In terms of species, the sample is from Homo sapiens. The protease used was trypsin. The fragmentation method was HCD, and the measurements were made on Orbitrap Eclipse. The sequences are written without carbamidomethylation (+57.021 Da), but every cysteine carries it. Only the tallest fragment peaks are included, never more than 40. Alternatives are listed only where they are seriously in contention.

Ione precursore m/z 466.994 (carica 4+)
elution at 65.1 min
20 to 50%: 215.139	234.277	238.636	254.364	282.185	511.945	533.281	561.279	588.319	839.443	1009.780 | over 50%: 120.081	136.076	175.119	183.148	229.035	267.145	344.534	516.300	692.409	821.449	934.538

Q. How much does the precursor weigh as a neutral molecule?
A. (m/z − 1.00728) × 4 = 1863.947 Da.

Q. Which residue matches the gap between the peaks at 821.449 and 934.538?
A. The difference is 113.089, which corresponds to leucine or isoleucine (L/I), residue mass 113.084.

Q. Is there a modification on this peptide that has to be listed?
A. No, there is none to report.

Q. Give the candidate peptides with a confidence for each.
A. GSRPYESGPLEEFLKR
Confidence: 99%

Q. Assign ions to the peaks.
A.
120.081: immonium F
136.076: immonium Y
175.119: y1
282.185: y4^2
344.534: y8^3
516.300: y8^2
533.281: a5
561.279: b5
588.319: y10^2
692.409: y5
821.449: y6
934.538: y7

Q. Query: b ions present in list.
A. b5.

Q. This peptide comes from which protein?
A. 85/88 kDa calcium-independent phospholipase A2 (PLA2G6, O60733), residues 551 to 566.